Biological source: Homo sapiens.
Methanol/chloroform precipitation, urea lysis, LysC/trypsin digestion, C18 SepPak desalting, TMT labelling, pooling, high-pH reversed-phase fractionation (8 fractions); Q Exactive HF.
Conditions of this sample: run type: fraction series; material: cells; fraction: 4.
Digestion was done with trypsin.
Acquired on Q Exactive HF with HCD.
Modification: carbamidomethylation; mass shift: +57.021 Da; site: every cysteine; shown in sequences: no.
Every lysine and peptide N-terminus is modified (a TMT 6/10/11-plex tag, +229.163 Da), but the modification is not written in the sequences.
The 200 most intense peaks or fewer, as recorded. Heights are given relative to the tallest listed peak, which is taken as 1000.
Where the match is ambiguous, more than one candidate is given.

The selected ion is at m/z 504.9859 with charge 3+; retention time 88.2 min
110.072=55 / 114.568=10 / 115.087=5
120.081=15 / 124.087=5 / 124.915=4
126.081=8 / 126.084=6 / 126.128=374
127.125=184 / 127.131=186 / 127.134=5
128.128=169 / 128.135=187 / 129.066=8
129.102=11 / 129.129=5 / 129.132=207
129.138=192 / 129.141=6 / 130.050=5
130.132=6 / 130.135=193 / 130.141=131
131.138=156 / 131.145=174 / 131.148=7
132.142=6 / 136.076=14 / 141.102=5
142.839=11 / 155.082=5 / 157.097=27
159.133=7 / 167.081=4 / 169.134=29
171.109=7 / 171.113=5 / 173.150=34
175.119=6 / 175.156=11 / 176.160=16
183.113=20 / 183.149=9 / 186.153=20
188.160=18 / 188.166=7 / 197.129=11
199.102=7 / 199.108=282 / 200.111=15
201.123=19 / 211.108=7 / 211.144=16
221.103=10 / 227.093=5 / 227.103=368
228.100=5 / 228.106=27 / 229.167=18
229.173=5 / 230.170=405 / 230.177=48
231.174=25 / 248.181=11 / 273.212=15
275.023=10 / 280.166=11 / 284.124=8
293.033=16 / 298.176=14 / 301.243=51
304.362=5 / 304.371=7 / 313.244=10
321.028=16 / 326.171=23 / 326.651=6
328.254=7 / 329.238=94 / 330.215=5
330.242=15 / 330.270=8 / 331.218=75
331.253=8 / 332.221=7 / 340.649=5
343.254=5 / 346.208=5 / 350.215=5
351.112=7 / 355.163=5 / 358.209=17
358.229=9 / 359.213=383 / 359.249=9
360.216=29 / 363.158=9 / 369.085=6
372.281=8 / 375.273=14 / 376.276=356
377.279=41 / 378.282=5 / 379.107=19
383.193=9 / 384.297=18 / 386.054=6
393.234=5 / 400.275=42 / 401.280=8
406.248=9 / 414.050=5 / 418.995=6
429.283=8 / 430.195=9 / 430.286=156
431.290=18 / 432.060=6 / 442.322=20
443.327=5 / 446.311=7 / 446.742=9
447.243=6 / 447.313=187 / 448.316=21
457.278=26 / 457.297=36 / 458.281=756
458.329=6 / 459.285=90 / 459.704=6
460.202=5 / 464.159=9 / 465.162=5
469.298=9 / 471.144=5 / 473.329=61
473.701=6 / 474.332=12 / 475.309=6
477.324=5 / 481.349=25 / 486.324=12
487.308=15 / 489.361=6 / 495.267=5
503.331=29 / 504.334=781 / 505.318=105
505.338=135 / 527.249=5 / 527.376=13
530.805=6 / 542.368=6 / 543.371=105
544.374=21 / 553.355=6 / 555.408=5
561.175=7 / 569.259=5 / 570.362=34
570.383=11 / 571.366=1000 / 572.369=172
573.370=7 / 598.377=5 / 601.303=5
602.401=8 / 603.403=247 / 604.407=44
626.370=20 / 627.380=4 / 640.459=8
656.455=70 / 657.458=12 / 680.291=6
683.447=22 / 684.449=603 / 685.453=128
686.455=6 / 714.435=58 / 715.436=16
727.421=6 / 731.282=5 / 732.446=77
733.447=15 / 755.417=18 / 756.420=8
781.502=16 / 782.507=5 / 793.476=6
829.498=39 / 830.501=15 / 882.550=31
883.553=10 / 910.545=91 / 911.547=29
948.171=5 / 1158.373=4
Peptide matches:
#1 EVLLPEVGAK [near certain]
PTMs: only the fixed ones | Mass error: +2.0 ppm | Backbone bonds with an ion: 8 of 9 | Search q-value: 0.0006 | From protein: Mannosyl-oligosaccharide glucosidase (MOGS, Q13724) | Taxon: Homo sapiens | Order not fixed by the main ion series: V7-G8
Ion assignments: 126.128: reporter, 127.125: reporter, 127.131: reporter, 127.134: reporter, 128.128: reporter, 128.135: reporter, 129.066: internal GA, 129.102: internal VG-CO, 129.129: reporter, 129.132: reporter, 129.138: reporter, 129.141: reporter, 130.132: reporter, 130.135: reporter, 130.141: reporter, 131.138: reporter, 131.145: reporter, 131.148: reporter, 132.142: reporter+i, 157.097: internal VG, 183.149: internal LP-CO, 199.108: internal PE-CO, 200.111: internal PE-CO+i, 211.144: internal LP, 227.103: internal PE, 228.106: internal PE+i, 230.170: intact tag, 231.174: intact tag+i, 326.171: internal PEV, 331.218: a1, 332.221: a1+i, 358.209: y5-NH3^2, 359.213: b1, 359.249: y1-NH3, 360.216: b1+i, 376.276: y1, 377.279: y1+i, 378.282: y1+2i, 383.193: internal PEVG, 406.248: y6-H2O^2, 430.286: a2, 431.290: a2+i, 447.313: y2, 448.316: y2+i, 458.281: b2, 459.285: b2+i, 486.324: y3-H2O, 487.308: y3-NH3, 543.371: a3, 544.374: a3+i, 553.355: b3-H2O, 571.366: b3, 572.369: b3+i, 573.370: b3+2i, 603.403: y4, 604.407: y4+i, 656.455: a4, 657.458: a4+i, 684.449: b4, 685.453: b4+i, 686.455: b4+2i, 714.435: y5-H2O, 715.436: y5-H2O+i, 732.446: y5, 733.447: y5+i, 781.502: b5, 782.507: b5+i, 829.498: y6, 830.501: y6+i, 882.550: a6, 883.553: a6+i, 910.545: b6, 911.547: b6+i